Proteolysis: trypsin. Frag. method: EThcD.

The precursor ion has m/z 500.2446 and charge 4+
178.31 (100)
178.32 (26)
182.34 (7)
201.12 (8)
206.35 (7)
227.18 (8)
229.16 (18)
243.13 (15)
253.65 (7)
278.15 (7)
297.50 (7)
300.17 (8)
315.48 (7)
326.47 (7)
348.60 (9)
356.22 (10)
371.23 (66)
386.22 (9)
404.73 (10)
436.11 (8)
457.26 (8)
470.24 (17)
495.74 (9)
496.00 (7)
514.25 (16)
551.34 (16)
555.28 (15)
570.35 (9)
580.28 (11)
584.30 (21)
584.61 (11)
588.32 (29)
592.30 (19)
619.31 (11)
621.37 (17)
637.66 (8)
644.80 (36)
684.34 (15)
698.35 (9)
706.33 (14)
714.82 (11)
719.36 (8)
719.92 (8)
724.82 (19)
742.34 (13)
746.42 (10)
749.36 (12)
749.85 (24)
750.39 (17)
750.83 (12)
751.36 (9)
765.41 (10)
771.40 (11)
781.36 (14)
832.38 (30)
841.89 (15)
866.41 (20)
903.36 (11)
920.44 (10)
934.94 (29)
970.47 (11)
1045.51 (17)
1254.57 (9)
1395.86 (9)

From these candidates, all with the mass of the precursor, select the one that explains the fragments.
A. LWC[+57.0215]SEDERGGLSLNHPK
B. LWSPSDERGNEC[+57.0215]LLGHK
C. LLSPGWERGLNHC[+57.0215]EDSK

Option: B; peptide: LWSPSDERGNEC[+57.0215]LLGHK. b, y, c and z ion matches: 4 for A, 18 for B and 2 for C.

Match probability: 99%
Matched peaks: 243.13 y6(3+), 514.25 y9(2+) +GNE, 592.30 y10(2+) +R, 551.34 z5, 584.30 z10(2+), 706.33 z12(2+) +DE, 749.85 z13(2+) +S, 841.89 z15(2+) +SP, 300.17 b2 +LW, 588.32 c5, 832.38 c7 +DE, 1045.51 c9 +RG, 580.28 c10(2+) +N, 644.80 c11(2+) +E, 724.82 c12(2+) +C[+57.0215], 781.36 c13(2+) +L, 866.41 c15(2+) +LG, 934.94 c16(2+) +H, 495.74 prec-18(4+)